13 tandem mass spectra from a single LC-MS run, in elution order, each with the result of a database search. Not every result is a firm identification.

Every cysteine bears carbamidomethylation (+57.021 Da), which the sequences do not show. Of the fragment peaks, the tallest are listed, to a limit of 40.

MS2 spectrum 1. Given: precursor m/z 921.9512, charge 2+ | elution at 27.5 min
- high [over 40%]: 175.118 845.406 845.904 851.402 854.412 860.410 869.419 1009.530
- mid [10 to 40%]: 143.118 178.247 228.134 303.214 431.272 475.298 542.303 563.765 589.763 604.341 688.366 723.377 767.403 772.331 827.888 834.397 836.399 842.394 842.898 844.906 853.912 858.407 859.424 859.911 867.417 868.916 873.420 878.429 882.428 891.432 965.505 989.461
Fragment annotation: {"175.118": "y1 +R", "303.214": "y2 +K", "475.298": "y4 +TA", "604.341": "y5 +E", "767.403": "y6 +Y", "827.888": "y14-H2O 2+", "143.118": "a2"}
First choice: GITINSSHIEYETAKR and an aluminium ion in place of three protons (+23.958 Da), position not fixed by the fragments
Match probability: 40%

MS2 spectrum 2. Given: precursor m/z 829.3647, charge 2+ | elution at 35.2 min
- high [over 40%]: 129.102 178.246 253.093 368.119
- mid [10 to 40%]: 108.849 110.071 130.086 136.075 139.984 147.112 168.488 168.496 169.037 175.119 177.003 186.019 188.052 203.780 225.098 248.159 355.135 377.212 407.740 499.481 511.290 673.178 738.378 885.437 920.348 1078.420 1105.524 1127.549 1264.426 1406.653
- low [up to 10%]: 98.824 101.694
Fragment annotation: {"147.112": "y1 +K", "248.159": "y2 +T", "738.378": "y7", "885.437": "y8 +F", "1127.549": "y10 +NQ", "253.093": "b2 +DH", "368.119": "b3 +D", "920.348": "b7", "1078.420": "b9 +SA", "129.102": "y1-H2O", "130.086": "y1-NH3", "225.098": "a2", "110.071": "H immonium", "136.075": "Y immonium"}
First choice: DHDYNQFSAW[Trp->Kynurenin]AATK
Match probability: 85%

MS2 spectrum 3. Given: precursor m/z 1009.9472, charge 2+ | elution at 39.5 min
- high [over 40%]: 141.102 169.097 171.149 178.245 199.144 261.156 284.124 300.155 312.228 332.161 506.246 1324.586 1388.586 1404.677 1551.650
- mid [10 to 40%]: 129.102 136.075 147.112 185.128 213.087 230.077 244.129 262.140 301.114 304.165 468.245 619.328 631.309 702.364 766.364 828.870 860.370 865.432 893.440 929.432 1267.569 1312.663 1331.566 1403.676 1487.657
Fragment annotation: {"147.112": "y1 +K", "262.140": "y2 +D", "506.246": "y4 +TE[Methyl]", "619.328": "y5 +I", "766.364": "y6 +M[Oxidation]", "929.432": "y7 +Y", "1331.566": "y11", "1388.586": "y12 +G", "1551.650": "y13 +Y", "185.128": "b2 +LA", "300.155": "b3 +D", "468.245": "b5 +PA", "631.309": "b6 +Y", "860.370": "b9 +GGD", "129.102": "y1-H2O", "244.129": "y2-H2O", "702.364": "y6-CH4SO", "865.432": "y7-CH4SO", "1267.569": "y11-CH4SO", "1324.586": "y12-CH4SO", "1487.657": "y13-CH4SO", "230.077": "GGD internal", "284.124": "ADP internal", "332.161": "PAY internal", "136.075": "Y immonium"}
First choice: LADPAYGGDETYM[Oxidation]ITE[Methyl]DK
Match probability: 85%

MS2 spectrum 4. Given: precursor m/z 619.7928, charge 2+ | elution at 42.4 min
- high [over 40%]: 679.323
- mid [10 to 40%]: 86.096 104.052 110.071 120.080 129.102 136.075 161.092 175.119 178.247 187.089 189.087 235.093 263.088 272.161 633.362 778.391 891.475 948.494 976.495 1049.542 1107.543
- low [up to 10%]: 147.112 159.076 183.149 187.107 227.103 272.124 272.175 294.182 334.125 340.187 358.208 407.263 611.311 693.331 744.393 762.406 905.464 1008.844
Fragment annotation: {"147.112": "y1 +K", "294.182": "y2 +F", "407.263": "y3 +L", "633.362": "y5 +PE", "762.406": "y6 +E", "905.464": "y7 +E[Methyl]", "976.495": "y8 +A", "1107.543": "y9 +M", "263.088": "b2 +MM", "334.125": "b3 +A", "129.102": "y1-H2O", "744.393": "y6-H2O", "235.093": "a2", "340.187": "PEL internal", "86.096": "L/I immonium", "104.052": "M immonium", "120.080": "F immonium"}
First choice: MMAE[Methyl]EPELFK
Match probability: 90%

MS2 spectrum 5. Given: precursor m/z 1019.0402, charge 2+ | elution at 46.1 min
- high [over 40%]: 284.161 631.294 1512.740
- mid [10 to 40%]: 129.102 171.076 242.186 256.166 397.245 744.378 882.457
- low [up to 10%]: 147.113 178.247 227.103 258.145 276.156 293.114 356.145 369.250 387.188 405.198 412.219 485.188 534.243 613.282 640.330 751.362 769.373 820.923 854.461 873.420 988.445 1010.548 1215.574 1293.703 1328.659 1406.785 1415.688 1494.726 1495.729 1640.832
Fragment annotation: {"147.113": "y1 +K", "276.156": "y2 +E", "405.198": "y3 +E", "534.243": "y4 +E", "631.294": "y5 +P", "744.378": "y6 +L", "873.420": "y7 +E", "988.445": "y8 +D", "1215.574": "y10 +NL", "1328.659": "y11 +I", "1415.688": "y12 +S", "1512.740": "y13 +P", "1640.832": "y14 +K", "820.923": "y14 2+", "171.076": "b2 +[Delta:H(2)C(2)]-SG", "284.161": "b3 +L", "397.245": "b4 +L", "1293.703": "b12", "1406.785": "b13 +L", "129.102": "y1-H2O", "258.145": "y2-H2O", "387.188": "y3-H2O", "613.282": "y5-H2O", "1494.726": "y13-H2O", "1495.729": "y13-NH3", "256.166": "a3", "369.250": "a4", "227.103": "PE internal", "242.186": "LK internal", "356.145": "PEE internal", "412.219": "PSIN internal", "485.188": "PEEE internal", "640.330": "PSINLD internal"}
First choice: [Delta:H(2)C(2)]-SGLLKPSINLDELPEEEK
Match probability: 85%

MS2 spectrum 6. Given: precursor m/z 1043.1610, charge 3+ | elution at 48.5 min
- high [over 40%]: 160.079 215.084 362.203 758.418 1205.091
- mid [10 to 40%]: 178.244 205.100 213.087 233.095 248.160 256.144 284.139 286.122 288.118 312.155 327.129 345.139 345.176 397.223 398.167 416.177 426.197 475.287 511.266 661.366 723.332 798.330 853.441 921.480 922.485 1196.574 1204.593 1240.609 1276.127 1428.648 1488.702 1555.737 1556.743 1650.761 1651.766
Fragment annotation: {"248.160": "y2 +TK", "362.203": "y3 +N", "475.287": "y4 +I", "661.366": "y5 +W", "758.418": "y6 +P", "921.480": "y7 +Y", "1555.737": "y12", "1205.091": "y20 2+", "1240.609": "y21 2+ +A", "1276.127": "y22 2+ +A", "233.095": "b2 +MT", "345.176": "y3-NH3", "1196.574": "y20-NH3 2+", "215.084": "b2-H2O", "286.122": "b3-H2O", "205.100": "a2", "213.087": "PD internal", "256.144": "PW-CO internal", "284.139": "PW internal", "288.118": "SEA internal", "312.155": "PDV internal", "345.139": "AGSE internal", "397.223": "PWI internal", "416.177": "VNN[Deamidated]S internal", "426.197": "PDVN internal", "511.266": "PWIN internal", "922.485": "y7 13C"}
First choice: MTAGSEAAPDVNN[Deamidated]SLIKDDFEYPWINTK
Match probability: 30%
Alternatives: MTAGSEAAPDVN[Deamidated]NSLIKDDFEYPWINTK - 25%; MTAGSEAAPDVNNSLIKDDFEYPWINTK with an M+1 precursor - 25%

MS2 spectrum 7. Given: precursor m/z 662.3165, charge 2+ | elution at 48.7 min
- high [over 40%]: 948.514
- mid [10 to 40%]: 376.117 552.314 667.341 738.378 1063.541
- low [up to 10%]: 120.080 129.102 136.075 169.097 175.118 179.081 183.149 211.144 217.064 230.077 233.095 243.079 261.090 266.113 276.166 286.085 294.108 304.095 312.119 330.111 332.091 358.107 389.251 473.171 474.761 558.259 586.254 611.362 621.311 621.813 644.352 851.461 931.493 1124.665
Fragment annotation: {"175.118": "y1 +R", "276.166": "y2 +T", "389.251": "y3 +L", "552.314": "y4 +Y", "667.341": "y5 +D", "738.378": "y6 +A", "851.461": "y7 +I", "948.514": "y8 +P", "474.761": "y8 2+", "1063.541": "y9 +D", "261.090": "b2 +[Formyl]-MT", "376.117": "b3 +D", "473.171": "b4 +P", "586.254": "b5 +I", "931.493": "y8-NH3", "243.079": "b2-H2O", "358.107": "b3-H2O", "233.095": "a2", "558.259": "a5", "183.149": "PI-CO internal", "211.144": "PI internal", "136.075": "Y immonium"}
First choice: [Formyl]-MTDPIADYLTR
Match probability: 80%
Alternatives: MT[Formyl]DPIADYLTR - 5%
Too few site-determining ions to place the modification firmly.

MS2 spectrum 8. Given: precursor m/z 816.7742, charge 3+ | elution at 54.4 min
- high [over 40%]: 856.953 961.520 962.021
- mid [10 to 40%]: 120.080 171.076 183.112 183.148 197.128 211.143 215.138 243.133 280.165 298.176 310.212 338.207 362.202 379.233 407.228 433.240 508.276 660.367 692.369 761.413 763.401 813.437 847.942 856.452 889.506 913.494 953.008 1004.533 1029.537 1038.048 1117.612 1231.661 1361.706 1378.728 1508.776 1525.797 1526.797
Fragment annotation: none made
First choice: unknown

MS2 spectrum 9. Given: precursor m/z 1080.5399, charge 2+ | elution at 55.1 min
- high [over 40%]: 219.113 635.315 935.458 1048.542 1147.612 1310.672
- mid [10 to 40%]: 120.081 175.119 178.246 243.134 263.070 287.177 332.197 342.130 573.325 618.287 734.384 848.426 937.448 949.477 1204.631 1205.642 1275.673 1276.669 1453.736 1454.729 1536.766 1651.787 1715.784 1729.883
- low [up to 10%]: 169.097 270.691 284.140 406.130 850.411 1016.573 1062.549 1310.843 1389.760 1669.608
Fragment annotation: {"175.119": "y1 +R", "635.315": "y5", "734.384": "y6 +V", "848.426": "y7 +N", "935.458": "y8 +S", "1048.542": "y9 +L", "1147.612": "y10 +V", "1310.672": "y11 +Y", "1453.736": "y12 +E[Methyl]", "1715.784": "y14 +DM[Oxidation]", "219.113": "b2 +FA", "332.197": "b3 +L", "618.287": "y5-NH3", "1536.766": "y13-CH4SO", "1651.787": "y14-CH4SO", "169.097": "PA internal", "263.070": "DM[Oxidation] internal", "406.130": "DM[Oxidation]E[Methyl] internal", "120.081": "F immonium", "1454.729": "y12 13C"}
First choice: FALLDM[Oxidation]E[Methyl]YVLSNVPAYER
Match probability: 90%

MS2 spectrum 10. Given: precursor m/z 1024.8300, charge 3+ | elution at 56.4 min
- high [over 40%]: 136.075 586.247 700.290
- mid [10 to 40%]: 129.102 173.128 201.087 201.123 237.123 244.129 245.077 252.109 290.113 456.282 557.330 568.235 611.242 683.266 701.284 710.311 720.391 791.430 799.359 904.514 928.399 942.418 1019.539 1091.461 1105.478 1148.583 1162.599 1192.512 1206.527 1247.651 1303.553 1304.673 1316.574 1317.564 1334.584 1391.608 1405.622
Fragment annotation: {"586.247": "y5", "700.290": "y6 +N", "799.359": "y7 +V", "942.418": "y8 +E[Methyl]", "1105.478": "y9 +Y", "1206.527": "y10 +T", "1334.584": "y11 +Q", "1405.622": "y12 +A", "456.282": "b4", "557.330": "b5 +T", "720.391": "b6 +Y", "791.430": "b7 +A", "904.514": "b8 +L", "1019.539": "b9 +D", "1148.583": "b10 +E", "1247.651": "b11 +V", "1304.673": "b12 +G", "201.087": "y2-H2O", "568.235": "y5-H2O", "683.266": "y6-NH3", "1316.574": "y11-H2O", "1317.564": "y11-NH3", "173.128": "SI-CO internal", "201.123": "SI internal", "244.129": "DK internal", "245.077": "DE internal", "252.109": "NH internal", "136.075": "Y immonium"}
First choice: VDKLTYALDEVGYSIAQTYE[Methyl]VNHTEEA
Match probability: 85%

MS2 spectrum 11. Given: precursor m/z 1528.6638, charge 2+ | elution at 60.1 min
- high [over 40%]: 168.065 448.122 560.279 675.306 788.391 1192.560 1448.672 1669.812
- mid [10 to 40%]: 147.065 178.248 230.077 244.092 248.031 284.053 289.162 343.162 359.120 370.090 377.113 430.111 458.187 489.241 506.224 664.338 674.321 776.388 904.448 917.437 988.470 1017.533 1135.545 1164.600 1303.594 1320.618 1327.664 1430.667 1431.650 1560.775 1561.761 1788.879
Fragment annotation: {"289.162": "y2 +NR", "489.241": "y4 +AE", "560.279": "y5 +A", "675.306": "y6 +N[Deamidated]", "788.391": "y7 +I", "917.437": "y8 +E", "988.470": "y9 +A", "1135.545": "y10 +F", "1192.560": "y11 +G", "1320.618": "y12 +Q", "1448.672": "y13 +Q", "1561.761": "y14 +I", "1788.879": "y16 +NL", "230.077": "b2 +DN", "359.120": "b3 +E", "458.187": "b4 +V", "1303.594": "y12-NH3", "1430.667": "y13-H2O", "1431.650": "y13-NH3", "244.092": "NE internal", "343.162": "NEV internal"}
First choice: DNEVNDMM[Oxidation]ATMNLIQQGFAEIN[Deamidated]AAENR
Match probability: 35%
Alternatives: DNEVNDM[Oxidation]MATMNLIQQGFAEIN[Deamidated]AAENR - 35%; DNEVNDMMATM[Oxidation]NLIQQGFAEIN[Deamidated]AAENR - 20%
Too few site-determining ions to place the modification firmly.

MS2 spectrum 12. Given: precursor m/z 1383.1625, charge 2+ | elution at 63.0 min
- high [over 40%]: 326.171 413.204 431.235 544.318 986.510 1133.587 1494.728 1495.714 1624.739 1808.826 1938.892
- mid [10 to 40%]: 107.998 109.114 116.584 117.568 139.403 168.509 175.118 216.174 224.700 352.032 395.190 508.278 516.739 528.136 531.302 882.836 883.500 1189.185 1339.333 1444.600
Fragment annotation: {"175.118": "y1 +R", "431.235": "y4 +NAA", "544.318": "y5 +I", "986.510": "y8 +QQW", "1133.587": "y9 +F", "1494.728": "y12 +MTE", "1808.826": "y15 +GQE", "326.171": "PLD internal", "413.204": "PLDS internal"}
First choice: MGIPLDSIEGQEMTEFQQWINAAR with an M+1 precursor
Match probability: 90%

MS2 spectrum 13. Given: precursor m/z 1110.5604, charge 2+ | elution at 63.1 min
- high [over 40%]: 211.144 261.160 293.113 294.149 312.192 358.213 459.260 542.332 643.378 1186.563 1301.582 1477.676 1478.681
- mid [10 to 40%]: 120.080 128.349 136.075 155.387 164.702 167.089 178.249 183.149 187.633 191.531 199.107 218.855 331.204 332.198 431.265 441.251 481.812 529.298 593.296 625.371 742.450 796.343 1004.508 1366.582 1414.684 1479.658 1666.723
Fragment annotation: {"294.149": "y2 +M[Oxidation]K", "593.296": "y5 +ADL", "1477.676": "y13", "199.107": "b2 +TP", "312.192": "b3 +L", "459.260": "b4 +F", "643.378": "b6 +LA", "742.450": "b7 +V", "529.298": "y5-CH4SO", "441.251": "b4-H2O", "625.371": "b6-H2O", "431.265": "a4", "332.198": "FLA internal", "358.213": "PLF internal", "542.332": "PLFLA internal", "120.080": "F immonium", "136.075": "Y immonium", "1478.681": "y13 13C"}
First choice: TPLFLAVLN[Deamidated]GSFMYAADLM[Oxidation]K with an M+1 precursor
Match probability: 75%

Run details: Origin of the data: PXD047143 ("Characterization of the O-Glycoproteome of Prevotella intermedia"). In terms of species, the sample is from Prevotella intermedia ATCC 25611 = DSM 20706. Sample conditions: strain: ATCC 25611. The protein sample was treated with trypsin for digestion. Data acquired on Orbitrap Fusion Lumos.